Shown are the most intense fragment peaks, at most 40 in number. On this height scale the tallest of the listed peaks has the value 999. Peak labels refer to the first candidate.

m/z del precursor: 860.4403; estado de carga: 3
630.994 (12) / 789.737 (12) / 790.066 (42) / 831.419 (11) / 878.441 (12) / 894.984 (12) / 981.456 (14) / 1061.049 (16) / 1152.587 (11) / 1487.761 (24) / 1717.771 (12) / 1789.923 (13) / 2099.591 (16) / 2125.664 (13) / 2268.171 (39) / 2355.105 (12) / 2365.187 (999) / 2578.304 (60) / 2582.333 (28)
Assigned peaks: y7 (831.419) | y13 (1487.761) | y16 2+ +TVT (894.984) | y19 2+ +GFQ (1061.049) | y20 +F (2268.171) | y21 +P (2365.187)
Best hit: DVPFGFQTVTSDVNKLSSFYSLK
Estimated probability: 0.90
Alternative assignments: none found
Mods: none
Molecular formula: C119H179N27O37
Calculated mass: 2578.2955 Da
Explained intensity: 81%
Bond coverage: 6 of 22
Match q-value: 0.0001
Residues the ladder does not order: D1-V2, G5-Q7, T8-T10, S11-L16, S17-K23

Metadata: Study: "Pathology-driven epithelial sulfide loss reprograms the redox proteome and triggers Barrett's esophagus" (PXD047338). Taxon: Homo sapiens. Sample conditions: material: esophageal biopsy. Protein cleavage by trypsin. Data were collected on timsTOF Pro 2.